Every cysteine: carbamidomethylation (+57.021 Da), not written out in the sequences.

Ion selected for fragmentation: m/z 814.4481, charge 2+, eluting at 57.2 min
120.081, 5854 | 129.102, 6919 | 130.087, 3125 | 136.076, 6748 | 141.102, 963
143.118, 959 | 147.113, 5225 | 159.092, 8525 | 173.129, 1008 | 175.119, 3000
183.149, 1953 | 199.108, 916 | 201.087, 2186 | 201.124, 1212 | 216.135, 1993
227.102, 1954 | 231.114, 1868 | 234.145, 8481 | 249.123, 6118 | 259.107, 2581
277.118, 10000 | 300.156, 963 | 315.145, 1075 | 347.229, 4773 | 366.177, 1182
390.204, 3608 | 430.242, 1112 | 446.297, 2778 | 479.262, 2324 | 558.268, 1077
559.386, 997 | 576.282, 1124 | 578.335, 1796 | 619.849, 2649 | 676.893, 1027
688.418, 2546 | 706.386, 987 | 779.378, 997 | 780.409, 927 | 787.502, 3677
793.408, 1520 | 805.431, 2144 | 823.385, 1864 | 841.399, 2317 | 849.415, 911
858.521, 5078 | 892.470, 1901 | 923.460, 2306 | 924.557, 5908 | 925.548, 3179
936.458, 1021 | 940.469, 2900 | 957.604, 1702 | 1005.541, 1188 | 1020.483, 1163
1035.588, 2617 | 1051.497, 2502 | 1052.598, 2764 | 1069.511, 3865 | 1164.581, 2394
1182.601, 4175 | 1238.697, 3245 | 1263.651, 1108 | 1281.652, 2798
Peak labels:
120.081,immonium F
129.102,y1-18
130.087,y1-17
147.113,y1
159.092,immonium W
173.129,internal-LS-28
201.124,internal-LS
216.135,y2-18
234.145,y2
249.123,a2
259.107,b2-18
277.118,b2
315.145,internal-WQ
347.229,y3
366.177,internal-HVE
390.204,b3
446.297,y4
479.262,internal-HVEL
558.268,b4-18
559.386,y5
576.282,b4
619.849,y10(2+)
688.418,y6
823.385,b6-18
841.399,b6
924.557,y8
940.469,b7
1035.588,y9-17
1051.497,b8-18
1069.511,b8
1164.581,b9-18
1182.601,b9
1238.697,y10
1263.651,b10-18
1281.652,b10
Putative peptide: EFLWQHVELVLSK
Certainty: secure, 99%
Alternative assignments: none found
Modifications: none | Molecular formula: C78H118N18O20 | Mass error: +2.9 ppm | Cleavages seen: 11 of 12 | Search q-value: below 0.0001 | Taxon: Homo sapiens

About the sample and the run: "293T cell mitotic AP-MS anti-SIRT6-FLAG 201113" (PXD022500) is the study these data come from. Sample origin: Homo sapiens. Conditions of this sample: strain: HEK293T; material: cells; treatment: paclitaxel (mitotic arrest); time: mitosis; medium: DMEM with 10% fetal bovine serum; extract: anti-FLAG immunoprecipitation, in-gel digest. Protein cleavage by trypsin. Data were collected with HCD fragmentation on Q Exactive HF.